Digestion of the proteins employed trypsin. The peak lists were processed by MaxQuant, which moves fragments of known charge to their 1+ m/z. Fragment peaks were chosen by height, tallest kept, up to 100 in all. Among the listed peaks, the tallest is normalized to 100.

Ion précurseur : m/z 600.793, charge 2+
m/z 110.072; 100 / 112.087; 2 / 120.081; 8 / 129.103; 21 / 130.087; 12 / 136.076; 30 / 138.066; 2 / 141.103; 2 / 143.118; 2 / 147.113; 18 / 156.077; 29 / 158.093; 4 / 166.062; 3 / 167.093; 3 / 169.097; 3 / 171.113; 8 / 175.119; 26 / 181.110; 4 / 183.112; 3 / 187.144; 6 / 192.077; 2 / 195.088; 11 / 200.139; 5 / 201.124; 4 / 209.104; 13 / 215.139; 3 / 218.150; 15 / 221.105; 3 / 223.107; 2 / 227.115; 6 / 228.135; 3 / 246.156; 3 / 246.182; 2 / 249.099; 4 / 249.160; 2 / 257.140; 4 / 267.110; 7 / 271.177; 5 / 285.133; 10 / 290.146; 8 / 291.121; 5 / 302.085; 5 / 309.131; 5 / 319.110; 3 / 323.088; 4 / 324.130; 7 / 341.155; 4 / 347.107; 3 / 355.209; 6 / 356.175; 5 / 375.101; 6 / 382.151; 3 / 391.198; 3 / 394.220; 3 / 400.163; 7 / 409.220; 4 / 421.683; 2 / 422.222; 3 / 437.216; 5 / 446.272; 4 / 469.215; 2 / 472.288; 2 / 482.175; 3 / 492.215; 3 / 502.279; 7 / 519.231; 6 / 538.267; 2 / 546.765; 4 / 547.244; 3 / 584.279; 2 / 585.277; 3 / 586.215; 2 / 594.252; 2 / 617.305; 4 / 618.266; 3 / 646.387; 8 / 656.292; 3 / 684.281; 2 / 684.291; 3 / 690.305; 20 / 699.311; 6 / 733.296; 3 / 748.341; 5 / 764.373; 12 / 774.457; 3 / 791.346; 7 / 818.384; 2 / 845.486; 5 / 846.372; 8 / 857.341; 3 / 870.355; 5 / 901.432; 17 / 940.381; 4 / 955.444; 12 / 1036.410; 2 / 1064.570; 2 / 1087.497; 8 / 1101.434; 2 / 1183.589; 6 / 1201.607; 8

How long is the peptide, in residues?
It contains 10 residues.

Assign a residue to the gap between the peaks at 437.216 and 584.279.
Spacing 147.063 -> phenylalanine (F), residue mass 147.068.

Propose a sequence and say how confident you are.
  IGEHFDFHAK | almost certain, 99%

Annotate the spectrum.
mz,ion
147.113,y1
218.150,y2
355.209,y3
502.279,y4
617.305,y5
764.373,y6
901.432,y7
1087.497,y9
171.113,b2
437.216,b4
584.279,b5
699.311,b6
846.372,b7
129.103,y1-H2O
130.087,y1-NH3
200.139,y2-H2O
201.124,y2-NH3
341.155,b6-H2O++
143.118,a2
409.220,a4
818.384,a7
324.130,GEH internal
400.163,HFD internal
110.072,H immonium
120.081,F immonium

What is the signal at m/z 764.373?
The ion y6 accounts for m/z 764.373: the last 6 residues (FDFHAK), charge 1+.